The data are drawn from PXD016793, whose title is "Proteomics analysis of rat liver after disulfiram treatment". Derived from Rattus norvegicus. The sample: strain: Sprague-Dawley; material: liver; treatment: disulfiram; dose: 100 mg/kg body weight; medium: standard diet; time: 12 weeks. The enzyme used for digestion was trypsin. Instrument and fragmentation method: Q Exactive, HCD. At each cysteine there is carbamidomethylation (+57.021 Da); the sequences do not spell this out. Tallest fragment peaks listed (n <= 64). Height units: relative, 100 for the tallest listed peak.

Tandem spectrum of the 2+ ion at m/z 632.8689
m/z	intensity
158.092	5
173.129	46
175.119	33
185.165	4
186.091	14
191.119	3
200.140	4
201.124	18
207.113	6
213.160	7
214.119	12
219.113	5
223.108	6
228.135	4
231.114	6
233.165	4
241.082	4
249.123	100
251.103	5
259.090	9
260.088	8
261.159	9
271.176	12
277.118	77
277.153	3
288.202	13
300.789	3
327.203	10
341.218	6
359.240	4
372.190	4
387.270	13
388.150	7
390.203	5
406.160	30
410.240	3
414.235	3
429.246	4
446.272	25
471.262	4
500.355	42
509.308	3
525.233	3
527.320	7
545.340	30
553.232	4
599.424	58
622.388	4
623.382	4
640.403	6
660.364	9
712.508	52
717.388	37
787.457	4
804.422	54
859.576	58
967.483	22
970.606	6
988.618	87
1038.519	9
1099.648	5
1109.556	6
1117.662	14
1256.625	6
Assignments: 175.119 (y1 +R) | 288.202 (y2 +I) | 387.270 (y3 +V) | 500.355 (y4 +L) | 599.424 (y5 +V) | 712.508 (y6 +L) | 859.576 (y7 +F) | 988.618 (y8 +E) | 1117.662 (y9 +E) | 277.118 (b2 +FE) | 406.160 (b3 +E) | 553.232 (b4 +F) | 158.092 (y1-NH3) | 271.176 (y2-NH3) | 970.606 (y8-H2O) | 1099.648 (y9-H2O) | 388.150 (b3-H2O) | 249.123 (a2) | 525.233 (a4) | 185.165 (int LV-CO) | 213.160 (int LV) | 233.165 (int FL-CO) | 241.082 (int EE-H2O) | 259.090 (int EE) | 261.159 (int FL) | 372.190 (int EFL-H2O) | 390.203 (int EFL)
Candidate sequences:
1. FEEFLVLVIR (0.99)
Elemental formula: C62H97N13O15 | Calculated mass: 1263.7227 Da | Explained intensity: 62% | Cleavages seen: 9 of 9 | Taxon: Rattus norvegicus | Precursor neutral mass: 1263.723 Da | Residues the ladder does not order: none